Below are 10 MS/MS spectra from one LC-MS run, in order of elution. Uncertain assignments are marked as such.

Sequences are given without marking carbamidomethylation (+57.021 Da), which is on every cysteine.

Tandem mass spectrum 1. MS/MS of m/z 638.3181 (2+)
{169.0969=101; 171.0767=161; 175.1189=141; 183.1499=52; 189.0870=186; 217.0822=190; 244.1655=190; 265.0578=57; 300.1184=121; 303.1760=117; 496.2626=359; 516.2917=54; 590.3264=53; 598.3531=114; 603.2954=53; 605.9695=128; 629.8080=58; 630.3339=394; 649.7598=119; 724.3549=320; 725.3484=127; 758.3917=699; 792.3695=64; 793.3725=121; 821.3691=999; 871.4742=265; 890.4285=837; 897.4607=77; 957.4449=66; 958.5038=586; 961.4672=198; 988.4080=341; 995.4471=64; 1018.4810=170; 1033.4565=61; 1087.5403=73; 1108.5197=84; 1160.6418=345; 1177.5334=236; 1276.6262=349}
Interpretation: STESLQNNVQR
How sure: 99%
Other candidates: none close
Matched peaks: 758.3917: y6, 958.5038: y8, 630.3339: y5, 871.4742: y7, 189.0870: b2, 171.0767: b2-H2O, 175.1189: y1, 300.1184: b3-H2O, 303.1760: y2, 1087.5403: y9, 629.8080: precursor-NH3^2+, 516.2917: y4

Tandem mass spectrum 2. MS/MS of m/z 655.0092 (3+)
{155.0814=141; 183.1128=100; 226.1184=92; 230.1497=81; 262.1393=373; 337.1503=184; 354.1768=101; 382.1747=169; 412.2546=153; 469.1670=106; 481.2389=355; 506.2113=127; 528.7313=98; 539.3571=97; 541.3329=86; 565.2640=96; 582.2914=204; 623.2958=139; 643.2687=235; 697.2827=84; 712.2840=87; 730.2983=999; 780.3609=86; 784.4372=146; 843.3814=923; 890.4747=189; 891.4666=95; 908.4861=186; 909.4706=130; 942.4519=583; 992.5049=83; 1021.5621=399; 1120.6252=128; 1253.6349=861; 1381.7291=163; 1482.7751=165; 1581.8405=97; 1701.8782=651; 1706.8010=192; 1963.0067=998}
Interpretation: [Gln->pyro-Glu]-QVGNVTKPTIVISHEDDK
How sure: 99%
Other candidates: none close
Matched peaks: 730.2983: y6, 1963.0067: precursor, 843.3814: y7, 1253.6349: y11, 1701.8782: b16, 942.4519: y8, 1021.5621: b10, 262.1393: y2, 481.2389: b5, 643.2687: y5, 582.2914: b6, 890.4747: b9-H2O, 908.4861: b9, 382.1747: b4, 1482.7751: y13, 1381.7291: y12, 1120.6252: b11, 506.2113: y4, 469.1670: internal SHED, 354.1768: a4, 183.1128: a2, 1581.8405: y14, 565.2640: b6-NH3, 712.2840: y6-H2O, 230.1497: internal TK

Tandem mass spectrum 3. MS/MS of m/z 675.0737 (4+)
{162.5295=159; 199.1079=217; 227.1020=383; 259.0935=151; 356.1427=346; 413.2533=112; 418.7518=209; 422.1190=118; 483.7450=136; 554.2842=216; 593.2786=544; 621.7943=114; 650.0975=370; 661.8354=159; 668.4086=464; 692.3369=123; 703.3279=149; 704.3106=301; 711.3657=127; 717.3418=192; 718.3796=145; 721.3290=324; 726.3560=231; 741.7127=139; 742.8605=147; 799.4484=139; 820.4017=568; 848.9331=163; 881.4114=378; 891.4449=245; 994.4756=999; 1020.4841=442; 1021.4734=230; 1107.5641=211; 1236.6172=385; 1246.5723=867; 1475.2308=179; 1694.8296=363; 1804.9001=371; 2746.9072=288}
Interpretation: HKEVEEELLESQPEEAVQSEETK
How sure: 90%
Other candidates: none close
Matched peaks: 994.4756: b8, 1246.5723: y11, 820.4017: y7, 593.2786: y5, 1020.4841: y9, 1236.6172: b10, 227.1020: internal PE, 881.4114: b7, 356.1427: internal PEE, 721.3290: y6, 704.3106: y6-NH3, 891.4449: y8, 726.3560: b12^2+, 199.1079: internal PE-CO, 554.2842: b9^2+, 1107.5641: b9, 717.3418: b12-H2O^2+, 259.0935: internal EE, 703.3279: y6-H2O

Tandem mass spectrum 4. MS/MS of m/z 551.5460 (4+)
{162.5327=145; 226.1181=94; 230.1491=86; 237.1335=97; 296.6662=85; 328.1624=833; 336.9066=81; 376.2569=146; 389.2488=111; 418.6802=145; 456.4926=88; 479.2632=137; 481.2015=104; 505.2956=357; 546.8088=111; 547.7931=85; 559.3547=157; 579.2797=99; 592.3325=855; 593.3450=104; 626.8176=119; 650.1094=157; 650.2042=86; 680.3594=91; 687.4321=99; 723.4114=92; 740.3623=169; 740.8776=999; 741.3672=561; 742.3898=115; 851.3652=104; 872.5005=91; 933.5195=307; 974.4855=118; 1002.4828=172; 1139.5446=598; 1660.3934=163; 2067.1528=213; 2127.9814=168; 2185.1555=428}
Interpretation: ESGNKEIYVHILDLSETKK
How sure: 90%
Other candidates: none close
Matched peaks: 740.8776: b13-H2O^2+, 592.3325: y5, 1139.5446: b10-H2O, 741.3672: b13-NH3^2+, 505.2956: y4, 933.5195: y8, 1002.4828: b9-H2O, 740.3623: b7-H2O, 376.2569: y3, 626.8176: b11-H2O^2+, 579.2797: b10^2+, 237.1335: internal VH, 723.4114: y12^2+, 230.1491: internal TK, 296.6662: y5^2+

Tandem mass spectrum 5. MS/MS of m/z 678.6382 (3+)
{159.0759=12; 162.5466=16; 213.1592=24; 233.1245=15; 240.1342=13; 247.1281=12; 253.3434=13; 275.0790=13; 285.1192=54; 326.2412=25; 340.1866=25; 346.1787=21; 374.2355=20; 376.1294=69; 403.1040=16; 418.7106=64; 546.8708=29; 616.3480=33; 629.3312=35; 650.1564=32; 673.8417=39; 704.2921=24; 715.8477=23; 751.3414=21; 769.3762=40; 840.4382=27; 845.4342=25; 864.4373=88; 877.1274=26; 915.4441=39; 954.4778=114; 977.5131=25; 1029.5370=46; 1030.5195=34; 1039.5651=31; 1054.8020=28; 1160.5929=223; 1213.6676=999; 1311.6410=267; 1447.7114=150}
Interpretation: TGGCITWNS[Phospho]LGQPHVNGR
How sure: 98%
Other candidates: none close
Matched peaks: 1160.5929: y11-H3PO4, 1447.7114: y13-H3PO4, 864.4373: y8, 376.1294: b4, 673.8417: y12-H3PO4^2+, 340.1866: y6^2+, 977.5131: y9, 346.1787: y3, 275.0790: internal GGC, 159.0759: b2

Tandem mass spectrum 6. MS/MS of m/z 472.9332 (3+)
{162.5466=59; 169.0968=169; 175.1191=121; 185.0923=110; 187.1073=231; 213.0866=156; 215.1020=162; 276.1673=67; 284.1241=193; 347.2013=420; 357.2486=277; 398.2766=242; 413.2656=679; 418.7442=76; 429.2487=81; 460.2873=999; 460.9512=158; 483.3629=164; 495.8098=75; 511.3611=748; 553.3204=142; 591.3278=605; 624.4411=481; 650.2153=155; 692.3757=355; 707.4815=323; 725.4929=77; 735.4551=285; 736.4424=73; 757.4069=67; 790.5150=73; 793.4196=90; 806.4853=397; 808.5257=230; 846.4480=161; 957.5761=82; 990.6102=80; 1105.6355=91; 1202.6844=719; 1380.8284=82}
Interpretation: VDPDALAHLQPLK
How sure: 99%
Other candidates: none close
Matched peaks: 460.2873: y8^2+, 1202.6844: y11, 806.4853: y7, 735.4551: y6, 357.2486: y3, 187.1073: a2, 284.1241: internal PDA, 215.1020: b2, 553.3204: y10^2+, 1105.6355: y10, 990.6102: y9, 495.8098: y9^2+

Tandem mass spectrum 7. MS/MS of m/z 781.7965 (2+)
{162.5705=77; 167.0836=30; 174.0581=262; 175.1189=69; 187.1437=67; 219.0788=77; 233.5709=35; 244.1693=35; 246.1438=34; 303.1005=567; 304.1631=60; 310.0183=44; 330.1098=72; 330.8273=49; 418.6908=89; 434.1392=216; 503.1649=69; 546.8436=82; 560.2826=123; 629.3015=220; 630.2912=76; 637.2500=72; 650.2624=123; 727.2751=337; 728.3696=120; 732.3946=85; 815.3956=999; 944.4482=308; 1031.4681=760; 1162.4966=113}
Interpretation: [Acetyl]-MEMSESVS[Phospho]QQER
How sure: 99%
Other candidates: none close
Matched peaks: 815.3956: y7-H3PO4, 1031.4681: y9-H3PO4, 303.1005: b2, 727.2751: y5, 944.4482: y8-H3PO4, 174.0581: b1, 629.3015: y5-H3PO4, 434.1392: b3, 560.2826: y4, 728.3696: y6-H3PO4, 219.0788: internal MS, 175.1189: y1, 503.1649: b4-H2O, 304.1631: y2

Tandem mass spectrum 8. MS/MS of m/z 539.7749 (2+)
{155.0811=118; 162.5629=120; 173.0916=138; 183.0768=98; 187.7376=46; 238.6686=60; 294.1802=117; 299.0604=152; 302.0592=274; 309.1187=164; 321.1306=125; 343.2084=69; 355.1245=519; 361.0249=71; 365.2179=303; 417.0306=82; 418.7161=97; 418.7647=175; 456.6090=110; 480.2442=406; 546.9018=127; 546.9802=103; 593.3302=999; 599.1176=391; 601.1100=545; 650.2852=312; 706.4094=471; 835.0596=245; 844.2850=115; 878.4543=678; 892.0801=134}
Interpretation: DVGDVLDAFK
How sure: 90%
Other candidates: none close
Matched peaks: 593.3302: y5, 480.2442: y4, 365.2179: y3, 294.1802: y2

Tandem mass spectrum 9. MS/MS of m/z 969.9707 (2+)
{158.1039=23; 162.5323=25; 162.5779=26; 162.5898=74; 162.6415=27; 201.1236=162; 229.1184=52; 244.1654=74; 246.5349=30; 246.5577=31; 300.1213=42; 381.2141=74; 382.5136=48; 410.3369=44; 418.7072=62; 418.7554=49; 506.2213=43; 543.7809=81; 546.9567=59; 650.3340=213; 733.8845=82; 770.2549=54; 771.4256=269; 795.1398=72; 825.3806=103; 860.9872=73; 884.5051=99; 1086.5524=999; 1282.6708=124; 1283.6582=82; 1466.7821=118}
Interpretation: DLEDPSPVPGMEDVTLPK
How sure: 90%
Other candidates: none close
Matched peaks: 1086.5524: y10, 201.1236: a2, 1282.6708: y12, 733.8845: y14^2+, 543.7809: y10^2+, 381.2141: internal PSPV, 244.1654: y2, 229.1184: b2, 300.1213: internal DPS

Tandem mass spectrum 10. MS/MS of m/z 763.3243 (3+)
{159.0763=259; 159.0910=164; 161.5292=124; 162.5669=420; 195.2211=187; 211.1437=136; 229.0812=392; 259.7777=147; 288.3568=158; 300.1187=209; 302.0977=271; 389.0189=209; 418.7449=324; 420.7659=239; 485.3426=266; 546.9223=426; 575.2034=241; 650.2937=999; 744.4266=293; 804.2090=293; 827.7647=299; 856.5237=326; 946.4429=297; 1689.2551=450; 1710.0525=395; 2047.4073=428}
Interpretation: [Acetyl]-ADADSWDADS[Phospho]FELEEPLKK
How sure: 35%
Other candidates: [Acetyl]-ADADS[Phospho]WDADSFELEEPLKK 20%; another sequence or form 45%
Matched peaks, taking the likeliest candidate: 229.0812: b2, 856.5237: y7, 485.3426: y4, 300.1187: b3, 159.0910: immonium W

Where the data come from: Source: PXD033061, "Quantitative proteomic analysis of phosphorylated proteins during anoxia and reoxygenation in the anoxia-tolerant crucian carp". Sample from Carassius carassius. The study asks how protein phosphorylation in the brain and liver of the anoxia-tolerant crucian carp changes during anoxia and reoxygenation. Fish were kept 5 days in normoxia, 5 days in anoxia, or 5 days in anoxia followed by 1 day of reoxygenation, and phosphopeptides were quantified label-free. This deposit holds only brain runs. Recorded for this sample: material: brain; extract: phosphopeptides (TiO2 enrichment). Digestion was done with trypsin. Acquired on Q Exactive.